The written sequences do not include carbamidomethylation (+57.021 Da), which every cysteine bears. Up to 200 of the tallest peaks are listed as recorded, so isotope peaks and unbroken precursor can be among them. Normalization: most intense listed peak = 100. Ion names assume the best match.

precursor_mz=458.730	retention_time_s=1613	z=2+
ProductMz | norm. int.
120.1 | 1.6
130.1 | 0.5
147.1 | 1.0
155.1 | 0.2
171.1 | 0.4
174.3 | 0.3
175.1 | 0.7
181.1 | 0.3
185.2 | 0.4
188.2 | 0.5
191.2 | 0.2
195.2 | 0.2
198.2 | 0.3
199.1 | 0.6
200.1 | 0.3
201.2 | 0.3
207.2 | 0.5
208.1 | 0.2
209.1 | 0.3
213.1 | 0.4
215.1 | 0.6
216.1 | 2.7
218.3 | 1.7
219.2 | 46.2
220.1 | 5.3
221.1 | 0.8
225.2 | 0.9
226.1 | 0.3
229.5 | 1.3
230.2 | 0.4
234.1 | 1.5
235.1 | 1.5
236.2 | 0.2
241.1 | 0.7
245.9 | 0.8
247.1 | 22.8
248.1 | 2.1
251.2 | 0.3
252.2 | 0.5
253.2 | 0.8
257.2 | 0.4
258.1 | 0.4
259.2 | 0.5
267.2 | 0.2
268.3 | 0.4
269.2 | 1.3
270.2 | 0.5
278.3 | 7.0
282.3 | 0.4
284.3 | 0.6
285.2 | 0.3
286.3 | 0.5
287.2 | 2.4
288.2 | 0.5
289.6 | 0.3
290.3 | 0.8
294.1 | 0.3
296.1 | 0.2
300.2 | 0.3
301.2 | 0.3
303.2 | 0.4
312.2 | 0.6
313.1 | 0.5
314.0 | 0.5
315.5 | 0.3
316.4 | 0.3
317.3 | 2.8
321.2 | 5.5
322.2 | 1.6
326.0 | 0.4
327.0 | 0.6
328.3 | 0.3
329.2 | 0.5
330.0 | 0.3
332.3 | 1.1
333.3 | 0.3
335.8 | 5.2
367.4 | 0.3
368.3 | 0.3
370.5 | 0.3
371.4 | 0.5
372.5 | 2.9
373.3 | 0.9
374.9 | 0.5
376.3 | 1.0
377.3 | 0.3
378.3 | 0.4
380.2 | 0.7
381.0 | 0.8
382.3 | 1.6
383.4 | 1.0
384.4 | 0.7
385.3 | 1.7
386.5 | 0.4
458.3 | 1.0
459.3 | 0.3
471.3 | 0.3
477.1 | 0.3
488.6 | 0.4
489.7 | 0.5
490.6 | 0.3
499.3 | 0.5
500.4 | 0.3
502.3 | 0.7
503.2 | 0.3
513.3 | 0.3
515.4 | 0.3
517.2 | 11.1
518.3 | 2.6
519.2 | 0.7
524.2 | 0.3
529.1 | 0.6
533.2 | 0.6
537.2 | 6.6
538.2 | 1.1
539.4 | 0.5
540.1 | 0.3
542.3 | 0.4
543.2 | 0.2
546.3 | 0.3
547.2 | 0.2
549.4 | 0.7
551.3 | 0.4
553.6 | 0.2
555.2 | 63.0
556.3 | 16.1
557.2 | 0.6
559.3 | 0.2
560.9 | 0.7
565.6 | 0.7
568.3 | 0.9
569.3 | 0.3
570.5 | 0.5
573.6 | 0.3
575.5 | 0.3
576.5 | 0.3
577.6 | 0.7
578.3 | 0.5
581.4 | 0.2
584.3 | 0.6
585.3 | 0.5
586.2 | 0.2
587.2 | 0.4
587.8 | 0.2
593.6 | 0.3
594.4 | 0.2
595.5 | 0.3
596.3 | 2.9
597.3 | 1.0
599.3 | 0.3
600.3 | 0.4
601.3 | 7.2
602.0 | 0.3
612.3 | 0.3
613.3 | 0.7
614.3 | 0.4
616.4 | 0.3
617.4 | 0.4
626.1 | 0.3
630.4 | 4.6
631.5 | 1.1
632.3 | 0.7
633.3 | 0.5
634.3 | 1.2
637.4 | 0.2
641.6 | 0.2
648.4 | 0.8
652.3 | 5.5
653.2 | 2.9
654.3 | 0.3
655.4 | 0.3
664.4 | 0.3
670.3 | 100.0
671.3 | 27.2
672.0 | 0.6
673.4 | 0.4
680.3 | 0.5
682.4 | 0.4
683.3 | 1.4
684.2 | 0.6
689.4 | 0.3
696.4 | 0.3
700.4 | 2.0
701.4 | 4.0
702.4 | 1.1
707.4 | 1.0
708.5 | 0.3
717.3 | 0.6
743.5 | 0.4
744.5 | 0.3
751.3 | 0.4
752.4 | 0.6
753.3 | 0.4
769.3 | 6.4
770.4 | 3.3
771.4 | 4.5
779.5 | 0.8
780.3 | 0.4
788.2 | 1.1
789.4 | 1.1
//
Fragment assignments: y3 +SSK 321.2; y5 +PH 555.2; y5^2+ 278.3; y6 +D 670.3; y6^2+ 335.8; y7 +V 769.3; b2 +FV 247.1; b5 +DPH 596.3; b7 +SS 770.4; y2-18 216.1; y5-18 537.2; y6-18 652.3; a2 219.2; y5-18 13C 538.2; y5 13C 556.3; b5 13C 597.3; y6 13C 671.3
Peptide call: FVDPHSSK (confident)
Modified residues: none
Theoretical neutral mass: 915.4450 Da
Explained intensity: 69%
Cleavages seen: 5 of 7
Measured neutral mass: 915.445 Da
Order not shown by the fragments: P4-H5

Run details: The sample: organism: Bdellovibrio bacteriovorus; material: cells; extract: sucrose gradient top fraction (soluble cytosolic proteins); method: LTQ Orbitrap Velos, CID, 120 min stepped gradient. Digestion enzyme: trypsin. Note that fragmentation was by CID. MS2 resolution: low (0.5 m/z tolerance).